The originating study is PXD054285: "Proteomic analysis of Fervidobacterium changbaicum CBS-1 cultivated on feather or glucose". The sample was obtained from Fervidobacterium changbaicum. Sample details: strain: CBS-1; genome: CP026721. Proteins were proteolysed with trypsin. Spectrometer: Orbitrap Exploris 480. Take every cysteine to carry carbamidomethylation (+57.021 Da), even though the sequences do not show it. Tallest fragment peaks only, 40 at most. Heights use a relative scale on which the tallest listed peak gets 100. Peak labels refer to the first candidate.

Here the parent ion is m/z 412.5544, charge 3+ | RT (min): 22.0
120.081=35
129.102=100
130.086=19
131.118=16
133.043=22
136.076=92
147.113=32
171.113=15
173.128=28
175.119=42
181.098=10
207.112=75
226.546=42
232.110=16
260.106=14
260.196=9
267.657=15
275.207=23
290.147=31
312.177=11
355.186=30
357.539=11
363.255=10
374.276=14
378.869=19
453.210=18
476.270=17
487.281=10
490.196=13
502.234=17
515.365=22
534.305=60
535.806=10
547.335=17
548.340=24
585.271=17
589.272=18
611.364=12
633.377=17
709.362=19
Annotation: y1-18 129.102, y1-17 130.086, immonium C(cam) 133.043, y1 147.113, a2 171.113, b2-18 181.098, y4(2+) 267.657, y2 275.207, y3 374.276, y10(3+) 378.869, b5 490.196, internal PM(+15.99)GSL 502.234, y4 534.305, b6-18 585.271, y5 633.377
Candidate peptides: {"TPM(+15.99)GSLVCVKK": 0.99}
Modified residues: oxidation on M3
Elemental formula: C52H94N14O16S2
Calculated mass: 1234.6414 Da
Mass error: +0.0 ppm
Intensity explained: 38%
Protein match: M42 family peptidase (CBS1_04255, A0ABX5QRF8)
Position in protein: 48-58
Species: Fervidobacterium changbaicum